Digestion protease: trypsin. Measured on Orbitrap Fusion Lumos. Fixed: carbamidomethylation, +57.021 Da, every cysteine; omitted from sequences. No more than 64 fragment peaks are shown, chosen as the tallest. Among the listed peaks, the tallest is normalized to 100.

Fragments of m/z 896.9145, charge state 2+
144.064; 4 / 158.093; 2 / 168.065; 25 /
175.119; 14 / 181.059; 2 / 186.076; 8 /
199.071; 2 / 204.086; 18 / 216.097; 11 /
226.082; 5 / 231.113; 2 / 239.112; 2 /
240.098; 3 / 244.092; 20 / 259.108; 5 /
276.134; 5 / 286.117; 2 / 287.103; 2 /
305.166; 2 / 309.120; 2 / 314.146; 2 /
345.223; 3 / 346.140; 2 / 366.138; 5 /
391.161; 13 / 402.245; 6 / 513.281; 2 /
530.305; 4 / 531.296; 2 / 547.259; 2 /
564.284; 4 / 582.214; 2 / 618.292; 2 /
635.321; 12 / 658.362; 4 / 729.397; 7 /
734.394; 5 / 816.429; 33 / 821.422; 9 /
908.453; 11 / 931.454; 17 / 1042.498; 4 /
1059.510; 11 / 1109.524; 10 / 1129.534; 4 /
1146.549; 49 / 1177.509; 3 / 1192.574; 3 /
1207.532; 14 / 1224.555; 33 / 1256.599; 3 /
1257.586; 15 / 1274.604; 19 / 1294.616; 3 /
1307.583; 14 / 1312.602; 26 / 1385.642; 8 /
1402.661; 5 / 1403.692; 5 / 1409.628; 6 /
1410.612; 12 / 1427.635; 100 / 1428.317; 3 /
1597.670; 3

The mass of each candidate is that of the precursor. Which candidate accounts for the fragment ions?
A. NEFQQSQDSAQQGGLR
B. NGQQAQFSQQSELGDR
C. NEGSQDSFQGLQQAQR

The answer is A. b and y ions matched to peaks: 14 for A, 2 for B and 2 for C.

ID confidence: 99%
Fragment ions:
158.093,y1-NH3
175.119,y1
216.097,a2
226.082,b2-H2O
244.092,b2
276.134,int(FQ)
314.146,int(QQG)
345.223,y3
391.161,b3
402.245,y4
513.281,y5-NH3
530.305,y5
658.362,y6
729.397,y7
816.429,y8
931.454,y9
1042.498,y10-NH3
1059.510,y10
1146.549,y11
1256.599,y12-H2O
1257.586,y12-NH3
1274.604,y12
1385.642,y13-NH3
1402.661,y13